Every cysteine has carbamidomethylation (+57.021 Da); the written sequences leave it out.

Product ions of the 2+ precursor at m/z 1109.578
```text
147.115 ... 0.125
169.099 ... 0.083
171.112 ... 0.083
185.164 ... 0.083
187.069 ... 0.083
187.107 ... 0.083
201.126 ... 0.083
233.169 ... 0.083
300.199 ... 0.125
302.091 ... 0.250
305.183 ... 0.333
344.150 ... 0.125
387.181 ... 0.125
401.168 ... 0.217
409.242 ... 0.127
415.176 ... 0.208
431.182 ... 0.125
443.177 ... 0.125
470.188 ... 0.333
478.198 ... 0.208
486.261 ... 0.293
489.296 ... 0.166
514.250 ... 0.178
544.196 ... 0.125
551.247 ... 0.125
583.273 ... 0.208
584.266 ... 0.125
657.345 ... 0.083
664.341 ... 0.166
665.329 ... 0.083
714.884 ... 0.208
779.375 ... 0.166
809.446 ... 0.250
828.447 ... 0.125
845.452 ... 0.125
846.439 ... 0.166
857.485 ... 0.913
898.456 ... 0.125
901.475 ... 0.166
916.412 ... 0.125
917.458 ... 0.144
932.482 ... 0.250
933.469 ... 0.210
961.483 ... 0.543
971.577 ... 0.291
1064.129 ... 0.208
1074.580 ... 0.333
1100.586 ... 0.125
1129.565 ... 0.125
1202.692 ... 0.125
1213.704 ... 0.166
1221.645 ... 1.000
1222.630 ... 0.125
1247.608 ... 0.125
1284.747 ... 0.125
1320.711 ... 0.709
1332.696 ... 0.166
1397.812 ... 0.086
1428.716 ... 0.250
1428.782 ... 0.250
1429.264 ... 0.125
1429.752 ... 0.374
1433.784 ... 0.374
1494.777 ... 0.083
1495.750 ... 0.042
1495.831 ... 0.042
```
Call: VADDLSPSIVFIDEIDAIGTK
Confidence: 0.99
PTMs: none | Elemental formula: C99H160N22O35 | Monoisotopic mass: 2217.1416 Da | Cleavages seen: 12 of 20 | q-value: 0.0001 | Observed mass: 2217.141 Da | Order not fixed by the main ion series: V1-A2, P7-S8, D13-D16, A17-I18, G19-T20
Annotated peaks: {"147.115": "y1", "171.112": "b2", "305.183": "y3", "401.168": "b4", "431.182": "int(DDLS)", "486.261": "a5", "489.296": "y5", "514.250": "b5", "583.273": "b6-H2O", "809.446": "y15²⁺", "828.447": "y8-H2O", "898.456": "b9", "961.483": "y9", "1074.580": "y10", "1100.586": "parent-H2O²⁺", "1221.645": "y11", "1320.711": "y12", "1433.784": "y13"}

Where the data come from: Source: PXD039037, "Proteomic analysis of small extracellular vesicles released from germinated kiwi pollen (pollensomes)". This one is from Actinidia chinensis. Experimental condition: material: extracellular vesicles from pollen; treatment: germinated pollen; medium: germination medium (10% sucrose, boric acid, calcium nitrate). Proteolytic enzyme: trypsin. MS instrument: TripleTOF 6600.